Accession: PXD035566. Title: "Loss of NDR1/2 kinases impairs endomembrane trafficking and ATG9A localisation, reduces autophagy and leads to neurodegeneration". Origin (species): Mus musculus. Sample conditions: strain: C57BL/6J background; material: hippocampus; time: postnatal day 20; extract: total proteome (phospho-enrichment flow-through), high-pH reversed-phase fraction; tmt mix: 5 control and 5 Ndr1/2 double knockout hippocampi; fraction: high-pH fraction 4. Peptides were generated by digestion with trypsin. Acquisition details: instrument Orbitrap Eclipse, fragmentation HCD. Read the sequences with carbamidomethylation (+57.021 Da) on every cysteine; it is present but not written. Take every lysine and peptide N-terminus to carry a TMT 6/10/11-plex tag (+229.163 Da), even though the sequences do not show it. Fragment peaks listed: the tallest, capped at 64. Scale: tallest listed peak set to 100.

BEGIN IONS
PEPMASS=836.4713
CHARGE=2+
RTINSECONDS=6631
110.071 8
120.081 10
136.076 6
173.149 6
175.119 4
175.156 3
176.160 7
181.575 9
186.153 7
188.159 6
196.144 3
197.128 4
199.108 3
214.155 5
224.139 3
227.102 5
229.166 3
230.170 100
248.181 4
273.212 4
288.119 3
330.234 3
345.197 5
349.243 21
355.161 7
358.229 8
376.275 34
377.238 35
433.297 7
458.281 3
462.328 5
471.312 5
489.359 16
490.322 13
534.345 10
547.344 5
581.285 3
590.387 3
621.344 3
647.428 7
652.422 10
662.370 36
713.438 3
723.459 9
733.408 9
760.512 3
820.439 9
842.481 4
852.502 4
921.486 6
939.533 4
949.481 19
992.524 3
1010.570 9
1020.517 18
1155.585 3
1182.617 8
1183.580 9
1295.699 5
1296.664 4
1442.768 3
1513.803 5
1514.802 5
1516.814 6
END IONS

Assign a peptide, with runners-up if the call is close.
FLGDASEAYLK
Estimated confidence: 99%
Close rivals: none

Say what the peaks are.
[(376.275, "y1+"), (489.359, "y2+"), (652.422, "y3+"), (723.459, "y4+"), (852.502, "y5+"), (939.533, "y6+"), (1010.570, "y7+"), (1182.617, "y9+"), (1295.699, "y10+"), (377.238, "b1+"), (490.322, "b2+"), (547.344, "b3+"), (662.370, "b4+"), (733.408, "b5+"), (820.439, "b6+"), (949.481, "b7+"), (1020.517, "b8+"), (1183.580, "b9+"), (1296.664, "b10+"), (349.243, "a1+"), (462.328, "a2+"), (921.486, "a7+"), (992.524, "a8+"), (1155.585, "a9+"), (288.119, "int. ASE"), (120.081, "imm(F)"), (136.076, "imm(Y)"), (230.170, "tag ion")]

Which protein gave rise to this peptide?
Zinc finger FYVE domain-containing protein 1 (Zfyve1, Q810J8), residues 279 to 289; the same sequence is also encoded elsewhere (other genes: 1).

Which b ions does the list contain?
b1, b2, b3, b4, b5, b6, b7, b8, b9 and b10.

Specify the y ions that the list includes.
y1, y2, y3, y4, y5, y6, y7, y9 and y10.